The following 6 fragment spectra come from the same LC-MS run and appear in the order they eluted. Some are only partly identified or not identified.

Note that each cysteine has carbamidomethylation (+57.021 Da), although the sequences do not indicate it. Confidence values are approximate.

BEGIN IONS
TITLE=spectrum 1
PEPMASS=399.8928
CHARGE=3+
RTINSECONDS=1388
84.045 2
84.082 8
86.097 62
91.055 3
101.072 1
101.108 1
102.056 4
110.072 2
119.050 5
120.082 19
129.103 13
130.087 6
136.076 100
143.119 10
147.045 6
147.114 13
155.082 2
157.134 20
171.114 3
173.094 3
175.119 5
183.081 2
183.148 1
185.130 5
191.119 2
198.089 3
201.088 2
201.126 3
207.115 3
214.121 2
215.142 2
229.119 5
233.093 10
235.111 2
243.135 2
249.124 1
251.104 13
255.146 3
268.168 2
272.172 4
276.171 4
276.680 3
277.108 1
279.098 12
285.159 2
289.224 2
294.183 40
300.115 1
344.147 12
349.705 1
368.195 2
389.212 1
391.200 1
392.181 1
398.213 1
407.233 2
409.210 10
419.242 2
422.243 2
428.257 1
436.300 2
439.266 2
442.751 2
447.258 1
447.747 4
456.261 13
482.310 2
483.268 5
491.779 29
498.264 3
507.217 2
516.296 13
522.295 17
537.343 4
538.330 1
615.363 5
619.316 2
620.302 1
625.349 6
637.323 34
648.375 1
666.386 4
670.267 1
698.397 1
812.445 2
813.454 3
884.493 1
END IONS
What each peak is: 147.114 -> y1 +K | 289.224 -> y2 +K(me) | 436.300 -> y3 +F | 537.343 -> y4 +T | 666.386 -> y5 +E | 813.454 -> y6 +F | 407.233 -> y6++ | 884.493 -> y7 +A | 442.751 -> y7++ | 185.130 -> b2 +AL | 129.103 -> y1-H2O | 130.087 -> y1-NH3 | 648.375 -> y5-H2O | 498.264 -> y8-H2O++ | 157.134 -> a2 | 84.045 -> immonium E-H2O | 84.082 -> immonium K-NH3 | 86.097 -> immonium L/I | 101.108 -> immonium K | 102.056 -> immonium E | 120.082 -> immonium F
Top hit: ALEAFETFK(me)K [moderate, 75%]

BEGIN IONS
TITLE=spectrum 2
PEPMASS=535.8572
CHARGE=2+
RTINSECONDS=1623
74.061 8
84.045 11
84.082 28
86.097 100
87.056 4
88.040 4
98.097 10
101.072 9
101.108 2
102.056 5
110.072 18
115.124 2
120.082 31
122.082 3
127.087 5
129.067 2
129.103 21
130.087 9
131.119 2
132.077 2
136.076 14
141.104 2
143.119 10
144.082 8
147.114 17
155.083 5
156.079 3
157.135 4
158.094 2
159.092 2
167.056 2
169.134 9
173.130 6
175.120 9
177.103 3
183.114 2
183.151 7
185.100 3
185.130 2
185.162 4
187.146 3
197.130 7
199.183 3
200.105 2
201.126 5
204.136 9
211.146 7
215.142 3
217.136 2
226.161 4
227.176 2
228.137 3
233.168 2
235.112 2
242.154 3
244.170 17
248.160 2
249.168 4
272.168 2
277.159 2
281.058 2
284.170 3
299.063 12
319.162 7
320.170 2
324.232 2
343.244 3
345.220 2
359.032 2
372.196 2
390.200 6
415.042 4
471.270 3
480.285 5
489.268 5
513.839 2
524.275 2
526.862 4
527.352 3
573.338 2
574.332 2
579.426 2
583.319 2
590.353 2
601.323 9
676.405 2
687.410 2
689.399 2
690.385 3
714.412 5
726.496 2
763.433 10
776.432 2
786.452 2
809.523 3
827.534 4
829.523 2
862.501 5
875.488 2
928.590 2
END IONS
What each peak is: 147.114 -> y1 +K | 244.170 -> y2 +P | 345.220 -> y3 +T | 928.590 -> y8 | 579.426 -> b5 | 726.496 -> b6 +F | 827.534 -> b7 +T | 129.103 -> y1-H2O | 130.087 -> y1-NH3 | 809.523 -> b7-H2O | 115.124 -> a1 | 324.232 -> internal PLI | 74.061 -> immonium T | 84.082 -> immonium K-NH3 | 86.097 -> immonium L/I | 101.108 -> immonium K | 120.082 -> immonium F
Top hit: K(me)PLIIFTPK [weak, 45%]

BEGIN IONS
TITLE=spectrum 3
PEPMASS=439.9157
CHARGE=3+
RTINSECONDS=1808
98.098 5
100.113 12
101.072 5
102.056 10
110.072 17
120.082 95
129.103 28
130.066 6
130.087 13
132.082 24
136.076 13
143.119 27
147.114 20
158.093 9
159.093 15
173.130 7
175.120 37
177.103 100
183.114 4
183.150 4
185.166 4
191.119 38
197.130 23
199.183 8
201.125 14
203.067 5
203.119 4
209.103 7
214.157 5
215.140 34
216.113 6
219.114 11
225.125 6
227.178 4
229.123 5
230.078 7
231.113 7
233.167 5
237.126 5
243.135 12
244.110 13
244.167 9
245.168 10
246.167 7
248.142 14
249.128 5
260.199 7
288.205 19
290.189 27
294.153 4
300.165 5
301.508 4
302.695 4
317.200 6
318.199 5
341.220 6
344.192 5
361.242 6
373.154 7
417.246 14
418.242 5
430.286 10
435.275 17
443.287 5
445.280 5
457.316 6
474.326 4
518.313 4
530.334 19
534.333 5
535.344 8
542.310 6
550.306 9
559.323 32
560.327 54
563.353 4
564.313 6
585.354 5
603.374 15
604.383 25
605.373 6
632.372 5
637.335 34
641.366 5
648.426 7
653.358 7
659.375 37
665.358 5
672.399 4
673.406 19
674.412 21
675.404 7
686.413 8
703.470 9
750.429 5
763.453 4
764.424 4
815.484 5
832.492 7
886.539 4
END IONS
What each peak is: 147.114 -> y1 +K | 244.167 -> y2 +P | 457.316 -> y4 +AK(me) | 604.383 -> y5 +F | 302.695 -> y5++ | 832.492 -> y7 +EV | 243.135 -> b2 +LE | 129.103 -> y1-H2O | 130.087 -> y1-NH3 | 225.125 -> b2-H2O | 215.140 -> a2 | 102.056 -> immonium E | 120.082 -> immonium F | 159.093 -> immonium W
Top hit: LEGWEVFAK(me)PK [weak, 60%]

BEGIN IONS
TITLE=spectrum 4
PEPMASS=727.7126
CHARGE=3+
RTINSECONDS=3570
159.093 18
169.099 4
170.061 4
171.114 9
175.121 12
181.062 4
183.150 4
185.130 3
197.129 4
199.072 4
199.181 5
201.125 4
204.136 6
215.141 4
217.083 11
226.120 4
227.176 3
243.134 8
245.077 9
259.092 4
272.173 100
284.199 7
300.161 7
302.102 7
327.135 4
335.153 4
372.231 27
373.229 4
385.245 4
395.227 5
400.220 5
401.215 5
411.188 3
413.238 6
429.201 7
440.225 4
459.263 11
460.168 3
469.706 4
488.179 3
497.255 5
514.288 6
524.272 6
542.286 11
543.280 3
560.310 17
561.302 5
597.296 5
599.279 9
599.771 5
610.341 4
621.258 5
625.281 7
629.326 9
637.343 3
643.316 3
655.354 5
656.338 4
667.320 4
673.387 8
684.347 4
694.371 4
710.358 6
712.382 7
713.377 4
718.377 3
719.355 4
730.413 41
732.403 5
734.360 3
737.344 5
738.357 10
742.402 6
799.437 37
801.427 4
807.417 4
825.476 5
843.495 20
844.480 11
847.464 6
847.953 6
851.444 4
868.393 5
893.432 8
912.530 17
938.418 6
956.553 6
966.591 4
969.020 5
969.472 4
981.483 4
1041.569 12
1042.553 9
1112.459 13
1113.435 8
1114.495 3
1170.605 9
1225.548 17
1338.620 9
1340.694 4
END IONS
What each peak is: no assignments
Top hit: no reliable match

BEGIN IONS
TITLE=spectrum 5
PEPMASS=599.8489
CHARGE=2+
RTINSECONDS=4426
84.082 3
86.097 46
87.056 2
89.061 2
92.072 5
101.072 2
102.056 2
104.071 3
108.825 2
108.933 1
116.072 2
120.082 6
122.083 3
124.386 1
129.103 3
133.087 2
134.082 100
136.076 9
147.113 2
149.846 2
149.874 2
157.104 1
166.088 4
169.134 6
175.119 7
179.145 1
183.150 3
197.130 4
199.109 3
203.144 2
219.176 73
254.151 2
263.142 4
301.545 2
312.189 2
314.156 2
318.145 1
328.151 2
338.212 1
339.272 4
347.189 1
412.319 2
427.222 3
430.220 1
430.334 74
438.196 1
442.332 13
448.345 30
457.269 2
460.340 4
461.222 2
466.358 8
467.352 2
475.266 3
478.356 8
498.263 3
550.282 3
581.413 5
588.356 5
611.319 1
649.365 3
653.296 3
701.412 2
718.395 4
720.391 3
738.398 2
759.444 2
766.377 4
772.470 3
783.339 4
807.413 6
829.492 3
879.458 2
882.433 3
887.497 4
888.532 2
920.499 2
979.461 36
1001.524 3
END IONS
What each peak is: 175.119 -> y1 +R | 475.266 -> y4 +QTA | 588.356 -> y5 +L | 772.470 -> y7 +AL | 887.497 -> y8 +D | 199.109 -> b2 +(fo)-GI | 312.189 -> b3 +L | 427.222 -> b4 +D | 498.263 -> b5 +A | 86.097 -> immonium L/I | 101.072 -> immonium Q
Top hit: (fo)-GILDALLQTAR [very weak, 35%]

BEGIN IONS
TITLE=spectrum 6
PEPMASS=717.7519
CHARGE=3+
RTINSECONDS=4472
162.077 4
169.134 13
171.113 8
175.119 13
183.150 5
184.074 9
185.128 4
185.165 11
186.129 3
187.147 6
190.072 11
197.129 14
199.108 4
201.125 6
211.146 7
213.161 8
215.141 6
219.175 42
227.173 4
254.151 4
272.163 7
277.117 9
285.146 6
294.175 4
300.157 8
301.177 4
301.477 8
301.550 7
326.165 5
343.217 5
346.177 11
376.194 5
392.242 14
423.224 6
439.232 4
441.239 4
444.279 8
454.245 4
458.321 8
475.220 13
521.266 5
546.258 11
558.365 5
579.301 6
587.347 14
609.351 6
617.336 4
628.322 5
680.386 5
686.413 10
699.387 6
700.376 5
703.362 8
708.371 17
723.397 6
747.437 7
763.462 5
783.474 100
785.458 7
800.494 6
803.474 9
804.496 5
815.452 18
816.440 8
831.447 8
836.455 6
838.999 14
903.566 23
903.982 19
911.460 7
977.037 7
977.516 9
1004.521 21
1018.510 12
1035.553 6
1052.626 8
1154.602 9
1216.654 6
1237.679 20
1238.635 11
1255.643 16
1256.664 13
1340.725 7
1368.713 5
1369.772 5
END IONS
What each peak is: 175.119 -> y1 +R | 587.347 -> y5 | 294.175 -> y5++ | 686.413 -> y6 +V | 783.474 -> y7 +P | 392.242 -> y7++ | 803.474 -> y14++ | 838.999 -> y15++ +A | 199.108 -> b2 +(fo)-GI | 346.177 -> b3 +F | 475.220 -> b4 +E | 546.258 -> b5 +A | 815.452 -> b7 +LR | 1154.602 -> b10 +PLE | 1255.643 -> b11 +T | 1237.679 -> b11-H2O | 1238.635 -> b11-NH3 | 171.113 -> a2 | 300.157 -> internal EGL
Top hit: (fo)-GIFEALRPLETLPVEGLIR [strong, 85%]
Calculated mass: 2150.2099 Da
Precursor mass error: +11.1 ppm
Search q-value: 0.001
Organism: Homo sapiens

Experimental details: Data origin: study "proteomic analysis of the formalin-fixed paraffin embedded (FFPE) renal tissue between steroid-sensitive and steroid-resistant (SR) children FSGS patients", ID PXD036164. The specimen is from Homo sapiens. Pediatric focal segmental glomerulosclerosis patients were compared by steroid response to find proteins and pathways linked to steroid resistance. Formalin-fixed paraffin-embedded renal biopsies from steroid-sensitive and steroid-resistant patients were profiled by label-free LC-MS/MS proteomics. Sample details: material: kidney biopsy, formalin-fixed paraffin-embedded; clinical group: focal segmental glomerulosclerosis (children). Cleaved with trypsin. Acquired on Q Exactive HF with HCD.